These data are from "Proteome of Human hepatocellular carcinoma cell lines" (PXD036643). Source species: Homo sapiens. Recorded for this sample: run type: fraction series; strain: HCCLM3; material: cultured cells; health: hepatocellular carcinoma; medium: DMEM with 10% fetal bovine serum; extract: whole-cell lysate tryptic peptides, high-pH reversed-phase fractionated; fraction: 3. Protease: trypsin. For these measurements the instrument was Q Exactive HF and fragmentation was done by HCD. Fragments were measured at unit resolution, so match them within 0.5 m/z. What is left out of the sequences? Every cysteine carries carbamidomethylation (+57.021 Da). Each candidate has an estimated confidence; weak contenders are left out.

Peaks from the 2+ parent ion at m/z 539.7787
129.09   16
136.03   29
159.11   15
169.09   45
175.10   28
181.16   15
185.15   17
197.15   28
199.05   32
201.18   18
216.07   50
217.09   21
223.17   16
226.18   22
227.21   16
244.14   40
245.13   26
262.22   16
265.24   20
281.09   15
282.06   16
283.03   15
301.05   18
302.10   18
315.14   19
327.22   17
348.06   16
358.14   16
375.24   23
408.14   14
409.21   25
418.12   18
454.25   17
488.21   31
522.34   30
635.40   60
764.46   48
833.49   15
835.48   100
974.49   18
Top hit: NEAEFILSR
Reliability: 0.99
Mods: none
Formula: C47H75N13O16
Calculated monoisotopic mass: 1077.5455 Da
Bond coverage: 7 of 8
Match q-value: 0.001
Precursor neutral mass: 1077.543 Da
Cleavage: one end was not made by the enzyme
Order not fixed by the main ion series: N1-E2
Labelled peaks: 175.10 (y(1)), 216.07 (a(2)), 226.18 (b(2)-H2O), 244.14 (b(2)), 262.22 (y(2)), 315.14 (b(3)), 358.14 (y(3)-NH3), 375.24 (y(3)), 488.21 (y(4)), 635.40 (y(5)), 764.46 (y(6)), 835.48 (y(7))